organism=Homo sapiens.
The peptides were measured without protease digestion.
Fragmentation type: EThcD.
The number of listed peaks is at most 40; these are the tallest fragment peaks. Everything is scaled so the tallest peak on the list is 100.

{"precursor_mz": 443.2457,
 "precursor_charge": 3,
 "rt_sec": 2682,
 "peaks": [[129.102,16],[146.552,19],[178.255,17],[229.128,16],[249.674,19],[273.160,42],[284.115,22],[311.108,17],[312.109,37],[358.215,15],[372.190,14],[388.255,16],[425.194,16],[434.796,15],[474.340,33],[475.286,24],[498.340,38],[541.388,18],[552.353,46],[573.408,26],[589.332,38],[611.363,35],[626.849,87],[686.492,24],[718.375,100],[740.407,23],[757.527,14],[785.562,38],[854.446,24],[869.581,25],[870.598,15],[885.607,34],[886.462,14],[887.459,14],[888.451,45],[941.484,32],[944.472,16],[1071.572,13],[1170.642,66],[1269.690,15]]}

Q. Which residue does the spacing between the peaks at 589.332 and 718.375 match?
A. The step is 129.043; glutamate (E) has residue mass 129.043 and matches it.

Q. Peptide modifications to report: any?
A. Negative.

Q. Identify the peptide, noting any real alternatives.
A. {"EIKSNEEPLLR": 0.99}

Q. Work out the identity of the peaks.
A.
498.340: y4
249.674: y4^2
611.363: z5
740.407: z6
854.446: z7
941.484: z8
388.255: c3
475.286: c4
589.332: c5
718.375: c6
944.472: c8
1170.642: c10

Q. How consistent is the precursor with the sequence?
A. By calculation the m/z is 443.2454, which means an error of +0.7 ppm.